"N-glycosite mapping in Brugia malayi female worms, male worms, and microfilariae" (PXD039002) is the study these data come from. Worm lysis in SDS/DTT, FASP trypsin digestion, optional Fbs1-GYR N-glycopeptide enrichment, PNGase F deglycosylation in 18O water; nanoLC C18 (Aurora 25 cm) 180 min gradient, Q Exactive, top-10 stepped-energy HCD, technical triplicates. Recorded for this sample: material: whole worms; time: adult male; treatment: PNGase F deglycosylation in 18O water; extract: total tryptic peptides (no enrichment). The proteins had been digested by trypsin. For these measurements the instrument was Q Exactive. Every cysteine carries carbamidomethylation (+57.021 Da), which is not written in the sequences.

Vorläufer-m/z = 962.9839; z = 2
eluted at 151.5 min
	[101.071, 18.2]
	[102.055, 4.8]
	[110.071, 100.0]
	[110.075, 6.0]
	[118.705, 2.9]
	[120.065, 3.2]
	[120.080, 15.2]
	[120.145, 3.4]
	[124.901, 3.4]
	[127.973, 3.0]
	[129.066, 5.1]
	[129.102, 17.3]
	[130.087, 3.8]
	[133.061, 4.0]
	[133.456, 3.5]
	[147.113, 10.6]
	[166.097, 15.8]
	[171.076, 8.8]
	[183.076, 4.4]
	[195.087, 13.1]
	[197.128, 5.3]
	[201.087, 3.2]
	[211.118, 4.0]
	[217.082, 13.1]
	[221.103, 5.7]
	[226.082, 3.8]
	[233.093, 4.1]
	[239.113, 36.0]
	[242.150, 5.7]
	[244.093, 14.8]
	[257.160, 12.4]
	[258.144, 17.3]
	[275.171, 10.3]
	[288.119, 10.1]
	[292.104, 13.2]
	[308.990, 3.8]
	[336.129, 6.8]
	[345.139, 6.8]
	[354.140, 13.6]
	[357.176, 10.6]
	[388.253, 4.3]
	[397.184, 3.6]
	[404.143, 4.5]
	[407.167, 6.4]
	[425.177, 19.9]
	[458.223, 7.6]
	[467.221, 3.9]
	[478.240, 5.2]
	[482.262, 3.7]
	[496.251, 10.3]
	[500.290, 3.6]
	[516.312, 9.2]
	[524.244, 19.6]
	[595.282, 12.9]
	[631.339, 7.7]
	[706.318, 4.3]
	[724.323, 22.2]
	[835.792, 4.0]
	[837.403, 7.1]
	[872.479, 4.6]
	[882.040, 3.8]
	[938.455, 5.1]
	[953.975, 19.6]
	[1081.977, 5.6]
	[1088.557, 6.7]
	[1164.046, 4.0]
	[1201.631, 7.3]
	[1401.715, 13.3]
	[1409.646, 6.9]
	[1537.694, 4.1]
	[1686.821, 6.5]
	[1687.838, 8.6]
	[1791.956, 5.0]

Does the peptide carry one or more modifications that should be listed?
Modifications to report: none.

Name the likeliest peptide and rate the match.
1) HTDAVAELTDQLDQIQK	confident

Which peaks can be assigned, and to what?
- imm. Q, 101.071
- imm. E, 102.055
- imm. H, 110.071
- y1-H2O, 129.102
- y1-NH3, 130.087
- y1, 147.113
- AE-H2O internal, 183.076
- AE internal, 201.087
- a2, 211.118
- TD internal, 217.082
- b2-H2O, 221.103
- b2, 239.113
- QL internal, 242.150
- DQ internal, 244.093
- y2-H2O, 257.160
- y2-NH3, 258.144
- y2, 275.171
- TDA internal, 288.119
- b3-H2O, 336.129
- TDQ internal, 345.139
- b3, 354.140
- DQL internal, 357.176
- y3, 388.253
- a4, 397.184
- b4-H2O, 407.167
- b4, 425.177
- LTDQ internal, 458.223
- a5, 496.251
- y4, 516.312
- b5, 524.244
- b6, 595.282
- y5, 631.339
- b7-H2O, 706.318
- b7, 724.323
- b8, 837.403
- y7, 872.479
- b9, 938.455
- precursor-H2O^2, 953.975
- y9, 1088.557
- y10, 1201.631
- y12, 1401.715
- b13, 1409.646
- b14, 1537.694

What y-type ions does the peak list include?
y1, y2, y3, y4, y5, y7, y9, y10 and y12.

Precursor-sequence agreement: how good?
Referenced to the computed m/z of 962.9842, the error is -0.3 ppm.